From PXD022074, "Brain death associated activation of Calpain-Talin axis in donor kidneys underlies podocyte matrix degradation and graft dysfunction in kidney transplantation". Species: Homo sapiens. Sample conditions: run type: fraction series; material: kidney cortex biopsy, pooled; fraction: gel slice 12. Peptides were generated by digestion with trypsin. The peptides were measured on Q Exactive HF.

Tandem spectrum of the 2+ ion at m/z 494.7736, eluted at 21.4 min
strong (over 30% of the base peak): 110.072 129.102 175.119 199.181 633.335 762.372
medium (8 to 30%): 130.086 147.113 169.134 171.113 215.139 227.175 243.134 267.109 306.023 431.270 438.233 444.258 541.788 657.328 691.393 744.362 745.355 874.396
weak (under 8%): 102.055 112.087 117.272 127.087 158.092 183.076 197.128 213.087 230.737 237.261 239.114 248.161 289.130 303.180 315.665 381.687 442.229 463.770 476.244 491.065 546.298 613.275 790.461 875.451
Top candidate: LLESDKQR, 99%
Chemical formula: C41H73N13O15
Monoisotopic mass: 987.5349 Da
Matched intensity: 51%
Bonds covered: 7 of 7
Organism: Homo sapiens
Observed mass: 987.533 Da
Residues whose order the peaks leave open: none
Fragment ions:
102.055 immonium E
112.087 immonium R-NH3
158.092 y_1-NH3
175.119 y_1
199.181 a_2
215.139 int(LE-CO)
227.175 b_2
243.134 int(LE)
303.180 y_2
381.687 y_6 2+
431.270 y_3
438.233 y_7 2+
546.298 y_4
633.335 y_5
744.362 y_6-H2O
745.355 y_6-NH3
762.372 y_6
875.451 y_7